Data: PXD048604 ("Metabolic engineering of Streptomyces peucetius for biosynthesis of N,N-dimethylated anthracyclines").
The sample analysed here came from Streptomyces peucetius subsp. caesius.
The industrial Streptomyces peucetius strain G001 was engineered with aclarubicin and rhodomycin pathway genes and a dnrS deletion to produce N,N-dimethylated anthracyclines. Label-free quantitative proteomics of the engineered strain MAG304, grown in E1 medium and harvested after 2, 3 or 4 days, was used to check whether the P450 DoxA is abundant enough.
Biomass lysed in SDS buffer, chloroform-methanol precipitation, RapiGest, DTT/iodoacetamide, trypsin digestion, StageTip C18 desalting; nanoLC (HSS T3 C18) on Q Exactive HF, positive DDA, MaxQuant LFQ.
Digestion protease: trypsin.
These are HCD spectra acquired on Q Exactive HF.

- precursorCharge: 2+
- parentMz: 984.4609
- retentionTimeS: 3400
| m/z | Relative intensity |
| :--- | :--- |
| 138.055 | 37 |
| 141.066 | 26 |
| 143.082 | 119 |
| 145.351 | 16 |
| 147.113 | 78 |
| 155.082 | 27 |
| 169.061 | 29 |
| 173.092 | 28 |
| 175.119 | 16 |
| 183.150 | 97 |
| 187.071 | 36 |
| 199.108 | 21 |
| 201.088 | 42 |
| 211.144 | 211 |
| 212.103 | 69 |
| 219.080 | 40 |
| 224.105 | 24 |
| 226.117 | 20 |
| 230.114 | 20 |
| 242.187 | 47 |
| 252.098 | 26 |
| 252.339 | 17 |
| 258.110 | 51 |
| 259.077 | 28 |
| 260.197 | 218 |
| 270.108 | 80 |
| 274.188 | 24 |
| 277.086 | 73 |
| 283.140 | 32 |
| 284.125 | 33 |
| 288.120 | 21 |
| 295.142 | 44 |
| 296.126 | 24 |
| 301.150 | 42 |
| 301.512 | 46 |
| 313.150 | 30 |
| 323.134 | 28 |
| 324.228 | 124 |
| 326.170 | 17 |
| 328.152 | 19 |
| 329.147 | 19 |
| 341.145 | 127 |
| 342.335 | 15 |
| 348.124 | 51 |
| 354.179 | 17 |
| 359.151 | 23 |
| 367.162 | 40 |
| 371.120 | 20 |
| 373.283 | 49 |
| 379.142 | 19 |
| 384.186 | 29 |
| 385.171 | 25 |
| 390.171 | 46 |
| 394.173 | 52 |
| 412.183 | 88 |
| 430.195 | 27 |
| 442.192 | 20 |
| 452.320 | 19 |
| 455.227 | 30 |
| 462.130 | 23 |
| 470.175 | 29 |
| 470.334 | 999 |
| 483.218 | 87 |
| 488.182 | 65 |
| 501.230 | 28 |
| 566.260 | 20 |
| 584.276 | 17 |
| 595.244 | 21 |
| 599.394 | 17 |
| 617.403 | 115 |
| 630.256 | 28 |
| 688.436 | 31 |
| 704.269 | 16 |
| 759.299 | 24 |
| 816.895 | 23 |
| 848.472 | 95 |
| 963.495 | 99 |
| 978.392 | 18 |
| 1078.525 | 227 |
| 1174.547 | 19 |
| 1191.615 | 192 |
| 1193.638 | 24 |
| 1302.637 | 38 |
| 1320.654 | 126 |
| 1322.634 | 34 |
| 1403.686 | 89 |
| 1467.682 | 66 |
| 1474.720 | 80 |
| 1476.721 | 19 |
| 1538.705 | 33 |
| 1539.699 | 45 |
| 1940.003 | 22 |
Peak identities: y1 147.113 | y2 260.197 | y3 373.283 | y4 470.334 | y5 617.403 | y6 688.436 | y7 848.472 | y8 963.495 | y9 1078.525 | y10 1191.615 | y11 1320.654 | y12 1467.682 | y13 1538.705 | b2 143.082 | b4 329.147 | b5 430.195 | b6 501.230 | y2-H2O 242.187 | y4-H2O 452.320 | y11-H2O 1302.637 | y12-CH4SO 1403.686 | y13-CH4SO 1474.720 | b5-H2O 412.183 | b6-H2O 483.218 | b7-H2O 630.256 | b8-H2O 759.299 | a4 301.150 | int TA-H2O 155.082 | int EG-H2O 169.061 | int TA 173.092 | int PL-CO 183.150 | int EG 187.071 | int AE 201.088 | int PL 211.144 | int GTA-H2O 212.103 | int AM(ox) 219.080 | int GTA 230.114 | int AEG 258.110 | int M(ox)E-H2O 259.077 | int EGT-H2O 270.108 | int M(ox)E 277.086 | int EGT 288.120 | int PLL 324.228 | int AM(ox)E 348.124 | int C(cam)AF 379.142 | int M(ox)EL 390.171 | int DDC(cam)A 462.130 | y13 isotope 1539.699
Top candidate: AAEGTAM(ox)ELDDC(cam)AFPLLK - 0.99
PTMs: oxidation on M7 and carbamidomethylation on C12; Elemental formula: C84H134N20O30S2; Error: +2.9 ppm; Share of listed intensity explained: 77%; Neutral mass: 1966.907 Da; Order not fixed by the main ion series: E3-G4